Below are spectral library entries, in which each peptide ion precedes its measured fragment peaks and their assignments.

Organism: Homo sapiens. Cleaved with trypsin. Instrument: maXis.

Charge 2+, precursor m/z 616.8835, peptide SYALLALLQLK
222.873	3	?
223.108	8	a2
242.154	8	?
245.095	4	?
251.104	22	b2
253.110	2	?
254.195	2	?
298.215	8	int ALL
301.160	4	?
322.140	22	b3
323.340	2	?
347.182	5	?
366.275	3	?
371.233	3	y3-NH3
376.182	3	?
383.301	5	?
388.256	5	y3
390.290	4	?
404.356	4	?
407.229	10	a4
426.270	12	int ALLQ
435.221	2	b4
436.241	5	?
437.316	7	?
438.269	2	?
479.357	2	?
482.331	10	?
487.286	2	?
494.340	1	?
501.334	14	y4
502.345	3	?
506.254	6	?
511.339	6	?
518.313	3	?
522.331	9	?
524.366	4	?
530.294	3	b5-H2O
539.353	17	?
548.266	3	?
581.291	3	?
593.384	1	?
600.372	3	?
602.337	7	?
610.386	4	?
614.425	30	y5
621.364	3	?
624.441	3	?
632.337	2	?
652.441	12	?
685.462	100	y6
687.474	5	?
715.442	5	?
723.479	4	?
739.455	3	?
747.395	3	?
798.544	52	y7
836.562	7	?
862.540	2	?
911.627	36	y8
965.626	3	y9-NH3
982.663	38	y9
1146.724	2	?
1191.828	2	?
1969.337	3	?
P(correct): 99%